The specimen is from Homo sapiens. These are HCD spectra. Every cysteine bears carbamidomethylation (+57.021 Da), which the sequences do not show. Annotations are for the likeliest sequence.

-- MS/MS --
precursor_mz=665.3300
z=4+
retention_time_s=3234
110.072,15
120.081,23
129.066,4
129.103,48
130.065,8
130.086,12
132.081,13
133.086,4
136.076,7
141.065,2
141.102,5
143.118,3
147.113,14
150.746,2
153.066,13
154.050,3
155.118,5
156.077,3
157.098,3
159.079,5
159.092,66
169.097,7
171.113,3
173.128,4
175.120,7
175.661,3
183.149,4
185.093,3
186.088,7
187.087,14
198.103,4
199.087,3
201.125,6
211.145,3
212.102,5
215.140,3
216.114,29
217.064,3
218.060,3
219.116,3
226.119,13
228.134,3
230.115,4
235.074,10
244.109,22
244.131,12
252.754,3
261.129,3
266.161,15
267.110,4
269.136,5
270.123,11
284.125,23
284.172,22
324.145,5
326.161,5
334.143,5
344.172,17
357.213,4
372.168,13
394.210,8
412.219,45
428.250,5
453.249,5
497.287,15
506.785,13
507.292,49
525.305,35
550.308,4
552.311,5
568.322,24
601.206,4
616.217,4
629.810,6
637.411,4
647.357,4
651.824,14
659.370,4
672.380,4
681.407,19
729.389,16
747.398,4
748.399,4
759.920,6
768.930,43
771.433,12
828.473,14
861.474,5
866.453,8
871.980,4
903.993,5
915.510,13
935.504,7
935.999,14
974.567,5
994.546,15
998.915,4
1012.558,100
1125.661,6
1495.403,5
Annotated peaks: 147.113 y(1) +K, 284.172 y(2) +H, 497.287 y(4) +NV, 568.322 y(5) +A, 681.407 y(6) +L, 828.473 y(7) +F, 915.510 y(8) +S, 1012.558 y(9) +P, 506.785 y(9)(2+), 1125.661 y(10) +L, 768.930 y(14)(2+), 935.504 y(17)(2+) +SM[Oxidation]V, 129.066 b(2) +AG, 372.168 b(4) +WG, 129.103 y(1)-H2O, 130.086 y(1)-NH3, 266.161 y(2)-H2O, 994.546 y(9)-H2O, 759.920 y(14)-H2O(2+), 344.172 a(4), 284.125 internal-PAD, 334.143 internal-VSM[Oxidation], 357.213 internal-DKL, 412.219 internal-PADK, 428.250 internal-ADKL, 525.305 internal-PADKL, 110.072 H immonium, 120.081 F immonium, 159.092 W immonium, 935.999 y(17)(2+) M+1
Ranking:
1. AGWGGCTVSM[Oxidation]VPADKLPSFLANVHK (strong)
Modified residues: oxidation on M10 | Explained intensity: 58% | Bonds covered: 13 of 24 | Protein match: N-acetylgalactosamine kinase (GALK2, Q01415) | Organism: Homo sapiens | Order not fixed by the main ion series: A1-G2, W3-G4, G5-V8, S9-V11, P12-K15, N22-V23